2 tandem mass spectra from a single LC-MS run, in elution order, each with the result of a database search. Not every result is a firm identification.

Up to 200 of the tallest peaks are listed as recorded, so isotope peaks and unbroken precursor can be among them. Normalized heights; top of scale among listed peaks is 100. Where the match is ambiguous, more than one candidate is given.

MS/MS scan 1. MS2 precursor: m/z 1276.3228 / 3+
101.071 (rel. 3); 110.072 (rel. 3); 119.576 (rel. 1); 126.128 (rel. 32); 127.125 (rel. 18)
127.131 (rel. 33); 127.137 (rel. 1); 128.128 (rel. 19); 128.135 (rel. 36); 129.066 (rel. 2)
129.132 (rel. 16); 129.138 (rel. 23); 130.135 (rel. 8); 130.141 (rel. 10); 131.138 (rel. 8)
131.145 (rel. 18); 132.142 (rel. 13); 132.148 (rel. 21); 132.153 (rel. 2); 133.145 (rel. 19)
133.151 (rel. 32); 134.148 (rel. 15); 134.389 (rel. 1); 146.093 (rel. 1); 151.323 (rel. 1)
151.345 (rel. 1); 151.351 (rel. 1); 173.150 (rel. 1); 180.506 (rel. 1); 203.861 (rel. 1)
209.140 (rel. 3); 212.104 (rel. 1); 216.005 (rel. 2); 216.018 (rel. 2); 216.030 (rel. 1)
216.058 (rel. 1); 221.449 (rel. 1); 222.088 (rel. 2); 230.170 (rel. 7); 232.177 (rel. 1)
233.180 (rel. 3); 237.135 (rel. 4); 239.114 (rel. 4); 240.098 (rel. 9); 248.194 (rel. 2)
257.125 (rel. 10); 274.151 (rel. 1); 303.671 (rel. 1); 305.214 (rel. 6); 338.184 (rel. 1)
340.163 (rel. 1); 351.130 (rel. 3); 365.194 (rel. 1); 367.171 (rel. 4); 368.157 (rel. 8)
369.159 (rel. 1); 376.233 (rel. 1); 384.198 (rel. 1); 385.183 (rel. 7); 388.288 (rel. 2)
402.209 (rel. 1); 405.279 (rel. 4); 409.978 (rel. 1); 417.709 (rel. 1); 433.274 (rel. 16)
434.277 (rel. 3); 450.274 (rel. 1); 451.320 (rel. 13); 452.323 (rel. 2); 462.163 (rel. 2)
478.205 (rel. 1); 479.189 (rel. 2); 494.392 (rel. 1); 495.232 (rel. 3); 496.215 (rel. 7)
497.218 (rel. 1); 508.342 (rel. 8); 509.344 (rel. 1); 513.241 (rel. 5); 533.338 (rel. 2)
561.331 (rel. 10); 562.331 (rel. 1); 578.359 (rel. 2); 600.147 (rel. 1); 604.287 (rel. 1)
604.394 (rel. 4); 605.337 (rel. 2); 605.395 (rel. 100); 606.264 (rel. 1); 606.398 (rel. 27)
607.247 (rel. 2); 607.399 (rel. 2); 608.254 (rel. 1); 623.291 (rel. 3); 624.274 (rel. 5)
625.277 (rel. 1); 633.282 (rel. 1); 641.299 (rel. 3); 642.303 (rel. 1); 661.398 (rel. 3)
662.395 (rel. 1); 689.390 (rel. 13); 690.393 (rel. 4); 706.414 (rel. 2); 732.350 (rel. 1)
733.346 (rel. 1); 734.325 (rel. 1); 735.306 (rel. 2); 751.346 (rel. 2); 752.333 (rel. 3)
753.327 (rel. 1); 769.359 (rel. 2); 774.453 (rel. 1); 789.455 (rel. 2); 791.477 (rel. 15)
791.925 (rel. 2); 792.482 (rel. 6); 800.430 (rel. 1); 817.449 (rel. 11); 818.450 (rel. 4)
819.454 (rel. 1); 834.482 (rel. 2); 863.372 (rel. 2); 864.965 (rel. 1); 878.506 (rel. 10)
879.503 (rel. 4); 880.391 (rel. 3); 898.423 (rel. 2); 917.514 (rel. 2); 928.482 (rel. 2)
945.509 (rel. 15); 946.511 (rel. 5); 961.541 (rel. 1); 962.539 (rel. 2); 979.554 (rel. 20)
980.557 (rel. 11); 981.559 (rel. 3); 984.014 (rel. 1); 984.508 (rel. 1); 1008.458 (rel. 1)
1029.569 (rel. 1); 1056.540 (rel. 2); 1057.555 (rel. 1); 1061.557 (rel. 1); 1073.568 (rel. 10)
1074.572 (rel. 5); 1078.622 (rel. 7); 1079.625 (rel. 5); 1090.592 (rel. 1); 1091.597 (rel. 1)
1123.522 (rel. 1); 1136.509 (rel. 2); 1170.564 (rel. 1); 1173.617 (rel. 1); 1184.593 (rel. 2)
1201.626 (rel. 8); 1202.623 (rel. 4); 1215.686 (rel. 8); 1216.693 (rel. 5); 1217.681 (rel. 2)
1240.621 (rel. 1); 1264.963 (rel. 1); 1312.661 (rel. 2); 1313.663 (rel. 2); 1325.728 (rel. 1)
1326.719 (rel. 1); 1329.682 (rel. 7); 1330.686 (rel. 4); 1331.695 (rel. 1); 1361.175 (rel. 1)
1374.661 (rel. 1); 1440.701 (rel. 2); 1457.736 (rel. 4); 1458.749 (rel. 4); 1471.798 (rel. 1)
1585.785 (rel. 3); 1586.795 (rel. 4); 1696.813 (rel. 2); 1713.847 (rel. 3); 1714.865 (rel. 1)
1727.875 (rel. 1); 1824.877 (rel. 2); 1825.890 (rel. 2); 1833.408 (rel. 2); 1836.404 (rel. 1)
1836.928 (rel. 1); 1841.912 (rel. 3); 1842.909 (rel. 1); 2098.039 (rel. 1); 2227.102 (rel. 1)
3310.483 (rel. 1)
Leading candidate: (tmtpro)-QQQQQQQQQQQQQQQ(deam)QQQHVTSWPGK(tmtpro) with an M+1 precursor
Probability: 30%
Lower-ranked matches: (tmtpro)-QQQQQQQQQQQQQQ(deam)QQQQHVTSWPGK(tmtpro) with an M+1 precursor [30%]; (tmtpro)-QQQQQQQQQQQQQQQQ(deam)QQHVTSWPGK(tmtpro) with an M+1 precursor [10%]; (tmtpro)-QQQQQQQQQQQQQQQQQQHVTSWPGK(tmtpro) with an M+2 precursor [10%]; anything else [20%]
Annotation for the leading candidate: 605.395 y3 | 128.135 tag reporter | 127.131 tag reporter | 133.151 tag reporter | 126.128 tag reporter | 606.398 y3+i | 129.138 tag reporter | 132.148 tag reporter | 979.554 y6 | 128.128 tag reporter | 133.145 tag reporter | 131.145 tag reporter | 127.125 tag reporter | 433.274 b1 | 129.132 tag reporter | 134.148 tag reporter | 791.477 y4 | 945.509 b5 | 451.320 y1 | 689.390 b3 | 132.142 tag reporter | 817.449 b4 | 980.557 y6+i | 1073.568 b6 | 561.331 b2 | 130.141 tag reporter | 257.125 internal-QQ | 878.506 y5 | 130.135 tag reporter | 508.342 y2 | 1201.626 b7 | 1215.686 y8 | 131.138 tag reporter | 385.183 internal-QQQ | 1329.682 b8 | 1078.622 y7 | 305.214 cleaved tag | 792.482 y4+i | 1079.625 y7+i | 946.511 b5+i | 1074.572 b6+i | 513.241 internal-QQQQ | 1216.693 y8+i | 879.503 y5+i | 1330.686 b8+i | 818.450 b4+i | 405.279 a1 | 690.393 b3+i | 1202.623 b7+i | 1458.749 b9+i | 1457.736 b9 | 237.135 internal-HV | 110.072 H immonium | 101.071 Q immonium | 209.140 internal-HV-CO | 1713.847 b11 | 434.277 b1+i | 981.559 y6+2i | 661.398 a3 | 1841.912 b12 | 962.539 y6-H2O+i | 533.338 a2 | 917.514 a5 | 452.323 y1+i | 789.455 a4 | 791.925 y11-NH3(2+) | 1312.661 b8-NH3 | 1184.593 b7-NH3 | 132.153 tag reporter | 1825.890 b12-NH3+i | 1824.877 b12-NH3 | 607.399 y3+2i | 1056.540 b6-NH3 | 928.482 b5-NH3 | 1313.663 b8-NH3+i | 509.344 y2+i | 1842.909 b12+i | 1331.695 b8+2i | 1240.621 y18-NH3(2+) | 1374.661 b19(2+) | 1714.865 b11+i | 774.453 y4-NH3 | 800.430 y11(2+) | 1471.798 y10 | 1326.719 y9-NH3 | 984.508 y14-H2O(2+)+i | 662.395 a3+i | 984.014 y14-H2O(2+) | 2098.039 b14 | 338.184 internal-HVT | 562.331 b2+i | 819.454 b4+2i | 127.137 tag reporter | 961.541 y6-H2O | 1325.728 y9-H2O | 365.194 internal-QHV

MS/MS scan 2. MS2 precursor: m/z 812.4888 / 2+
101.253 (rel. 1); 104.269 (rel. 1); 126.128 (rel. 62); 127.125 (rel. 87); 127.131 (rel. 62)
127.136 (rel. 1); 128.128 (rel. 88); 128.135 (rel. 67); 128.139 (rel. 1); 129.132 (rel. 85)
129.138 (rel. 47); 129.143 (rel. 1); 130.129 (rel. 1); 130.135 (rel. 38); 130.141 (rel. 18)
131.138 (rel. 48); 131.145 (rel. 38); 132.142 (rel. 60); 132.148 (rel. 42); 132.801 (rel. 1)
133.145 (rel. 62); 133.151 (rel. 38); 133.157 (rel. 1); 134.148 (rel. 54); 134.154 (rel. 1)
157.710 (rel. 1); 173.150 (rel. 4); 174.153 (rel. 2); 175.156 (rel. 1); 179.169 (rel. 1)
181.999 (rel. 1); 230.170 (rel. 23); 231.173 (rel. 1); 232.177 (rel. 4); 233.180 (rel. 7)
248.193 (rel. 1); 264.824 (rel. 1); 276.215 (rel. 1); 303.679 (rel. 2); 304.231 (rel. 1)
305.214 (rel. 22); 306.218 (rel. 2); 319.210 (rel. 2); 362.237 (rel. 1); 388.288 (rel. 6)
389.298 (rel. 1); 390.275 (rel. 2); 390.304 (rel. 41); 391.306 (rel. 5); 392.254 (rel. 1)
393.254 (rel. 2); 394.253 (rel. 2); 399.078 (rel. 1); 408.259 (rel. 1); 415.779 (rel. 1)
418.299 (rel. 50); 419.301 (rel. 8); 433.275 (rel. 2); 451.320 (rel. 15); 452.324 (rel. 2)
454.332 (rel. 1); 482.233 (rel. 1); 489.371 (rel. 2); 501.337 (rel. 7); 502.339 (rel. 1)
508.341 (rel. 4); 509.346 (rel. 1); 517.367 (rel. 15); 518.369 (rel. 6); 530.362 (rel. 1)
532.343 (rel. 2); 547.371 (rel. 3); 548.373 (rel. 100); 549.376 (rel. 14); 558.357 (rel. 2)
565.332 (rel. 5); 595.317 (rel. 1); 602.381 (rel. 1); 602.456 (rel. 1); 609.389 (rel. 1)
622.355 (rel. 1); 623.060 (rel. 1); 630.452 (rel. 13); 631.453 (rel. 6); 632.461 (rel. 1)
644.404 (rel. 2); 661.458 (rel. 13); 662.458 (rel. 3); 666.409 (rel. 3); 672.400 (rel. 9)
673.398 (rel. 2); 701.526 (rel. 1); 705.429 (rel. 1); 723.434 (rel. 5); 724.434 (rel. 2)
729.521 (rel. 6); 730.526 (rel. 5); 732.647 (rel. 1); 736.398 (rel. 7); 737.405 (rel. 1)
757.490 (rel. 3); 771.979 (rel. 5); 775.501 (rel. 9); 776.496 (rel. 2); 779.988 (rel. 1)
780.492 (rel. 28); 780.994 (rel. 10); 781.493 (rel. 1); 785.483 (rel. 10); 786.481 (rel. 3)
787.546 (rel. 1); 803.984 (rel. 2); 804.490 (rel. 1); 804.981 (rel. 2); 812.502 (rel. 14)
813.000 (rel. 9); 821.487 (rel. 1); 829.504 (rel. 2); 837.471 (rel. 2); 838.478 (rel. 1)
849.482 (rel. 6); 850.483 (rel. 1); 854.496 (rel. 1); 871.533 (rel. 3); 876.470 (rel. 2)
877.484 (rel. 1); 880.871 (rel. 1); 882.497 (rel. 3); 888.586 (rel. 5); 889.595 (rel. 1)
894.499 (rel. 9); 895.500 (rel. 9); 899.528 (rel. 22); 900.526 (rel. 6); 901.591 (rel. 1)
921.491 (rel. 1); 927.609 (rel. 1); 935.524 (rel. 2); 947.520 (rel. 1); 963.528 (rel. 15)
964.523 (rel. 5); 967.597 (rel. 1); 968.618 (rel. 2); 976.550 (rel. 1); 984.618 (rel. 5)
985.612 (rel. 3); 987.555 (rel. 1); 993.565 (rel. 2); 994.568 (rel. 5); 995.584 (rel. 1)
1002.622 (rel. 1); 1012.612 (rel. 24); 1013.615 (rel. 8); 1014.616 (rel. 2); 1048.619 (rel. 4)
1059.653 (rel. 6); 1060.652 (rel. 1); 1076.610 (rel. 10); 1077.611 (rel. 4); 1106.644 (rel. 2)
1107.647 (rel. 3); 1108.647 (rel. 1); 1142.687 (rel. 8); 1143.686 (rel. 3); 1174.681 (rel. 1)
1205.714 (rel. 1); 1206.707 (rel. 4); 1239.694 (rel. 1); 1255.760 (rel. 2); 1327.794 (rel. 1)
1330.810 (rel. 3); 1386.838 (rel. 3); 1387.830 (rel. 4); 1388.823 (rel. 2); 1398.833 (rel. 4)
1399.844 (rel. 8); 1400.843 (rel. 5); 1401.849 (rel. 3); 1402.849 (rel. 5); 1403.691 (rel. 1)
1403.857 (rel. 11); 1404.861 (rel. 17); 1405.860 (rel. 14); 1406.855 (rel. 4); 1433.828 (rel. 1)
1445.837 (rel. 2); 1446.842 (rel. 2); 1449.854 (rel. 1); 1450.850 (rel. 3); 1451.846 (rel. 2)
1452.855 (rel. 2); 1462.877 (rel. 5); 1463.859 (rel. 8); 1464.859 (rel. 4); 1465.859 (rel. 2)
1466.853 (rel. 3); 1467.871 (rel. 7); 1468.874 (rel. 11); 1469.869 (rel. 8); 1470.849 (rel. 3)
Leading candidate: (tmtpro)-IM(ox)GNLNLPK(tmtpro)
Probability: 99%
Share of listed intensity explained: 77%; Bonds covered: 8 of 8
Annotation: 548.373 y2 | 128.128 tag reporter | 127.125 tag reporter | 129.132 tag reporter | 128.135 tag reporter | 126.128 tag reporter | 127.131 tag reporter | 133.145 tag reporter | 132.142 tag reporter | 134.148 tag reporter | 418.299 b1 | 131.138 tag reporter | 129.138 tag reporter | 132.148 tag reporter | 390.304 a1 | 133.151 tag reporter | 130.135 tag reporter | 131.145 tag reporter | 780.492 precursor-CH4SO(2+) | 1012.612 b7-CH4SO | 305.214 cleaved tag | 899.528 b6-CH4SO | 130.141 tag reporter | 963.528 b6 | 451.320 y1 | 549.376 y2+i | 661.458 y3 | 780.994 precursor-CH4SO(2+)+i | 1076.610 b7 | 785.483 b5-CH4SO | 672.400 b4-CH4SO | 775.501 y4 | 419.301 b1+i | 1013.615 b7-CH4SO+i | 1142.687 y8-CH4SO | 501.337 b2-CH4SO | 736.398 b4 | 900.526 b6-CH4SO+i | 1059.653 y7 | 849.482 b5 | 391.306 a1+i | 888.586 y5 | 964.523 b6+i | 565.332 b2 | 1048.619 a7 | 1077.611 b7+i | 1143.686 y8-CH4SO+i | 757.490 y4-H2O | 786.481 b5-CH4SO+i | 662.458 y3+i | 673.398 b4-CH4SO+i | 306.218 cleaved tag+i | 803.984 precursor-NH3(2+) | 1014.616 b7-CH4SO+2i | 558.357 b3-CH4SO | 452.324 y1+i | 127.136 tag reporter | 622.355 b3 | 1060.652 y7+i | 133.157 tag reporter | 128.139 tag reporter | 134.154 tag reporter | 821.487 a5 | 1002.622 y6 | 804.490 precursor-NH3(2+)+i | 737.405 b4+i | 889.595 y5+i | 502.339 b2-CH4SO+i | 781.493 precursor-CH4SO(2+)+2i | 130.129 tag reporter | 129.143 tag reporter | 530.362 y2-H2O | 850.483 b5+i

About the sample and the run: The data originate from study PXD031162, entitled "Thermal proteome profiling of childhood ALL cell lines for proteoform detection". The biological source of the sample is Homo sapiens. Experimental condition: material: cells; health: childhood B cell precursor acute lymphoblastic leukemia; extract: soluble protein after heat treatment; fraction: 56. Enzyme: trypsin. Mass spectrometer: Q Exactive HF. Fragmentation method: HCD.